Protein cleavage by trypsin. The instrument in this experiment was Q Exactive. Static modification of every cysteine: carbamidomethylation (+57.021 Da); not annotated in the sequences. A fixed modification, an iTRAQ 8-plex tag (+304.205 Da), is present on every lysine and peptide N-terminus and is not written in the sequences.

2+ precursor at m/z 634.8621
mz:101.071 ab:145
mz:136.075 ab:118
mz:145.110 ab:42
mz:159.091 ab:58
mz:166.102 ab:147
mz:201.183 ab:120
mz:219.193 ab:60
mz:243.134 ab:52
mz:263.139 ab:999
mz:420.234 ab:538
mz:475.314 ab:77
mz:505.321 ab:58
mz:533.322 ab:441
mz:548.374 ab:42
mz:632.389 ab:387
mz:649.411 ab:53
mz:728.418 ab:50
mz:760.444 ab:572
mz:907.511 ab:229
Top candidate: DIVQFVPF
Estimated probability: 0.99
Molecular formula: C55[13C]7H93N12[15N]O15; Theoretical neutral mass: 1267.7119 Da; Matched intensity: 80%
Ion assignments: 101.071 -> Imm-Q | 263.139 -> y2 | 420.234 -> b1 | 505.321 -> a2 | 533.322 -> b2 | 632.389 -> b3 | 760.444 -> b4 | 907.511 -> b5